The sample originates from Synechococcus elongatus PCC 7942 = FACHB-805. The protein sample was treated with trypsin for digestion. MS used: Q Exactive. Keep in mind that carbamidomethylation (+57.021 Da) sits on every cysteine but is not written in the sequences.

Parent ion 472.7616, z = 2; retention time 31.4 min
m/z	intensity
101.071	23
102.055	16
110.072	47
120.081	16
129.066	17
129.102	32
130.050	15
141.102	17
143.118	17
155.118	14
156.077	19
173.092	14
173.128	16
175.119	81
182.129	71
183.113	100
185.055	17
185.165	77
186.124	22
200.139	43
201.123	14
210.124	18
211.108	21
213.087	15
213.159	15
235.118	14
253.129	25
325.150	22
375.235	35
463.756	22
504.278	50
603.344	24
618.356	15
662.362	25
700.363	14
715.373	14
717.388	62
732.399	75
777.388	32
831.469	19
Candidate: QVNVESLR (confident)
Mods: none
Calculated mass: 943.5087 Da
Backbone bonds with an ion: 5 of 7
Order not shown by the fragments: Q1-V2, S6-L7
Peak annotations: 101.071 a1, 102.055 E immonium, 175.119 y1, 200.139 a2, 210.124 b2-H2O, 211.108 b2-NH3, 325.150 b3-NH3, 375.235 y3, 463.756 precursor-H2O^2+, 504.278 y4, 603.344 y5, 700.363 y6-NH3, 717.388 y6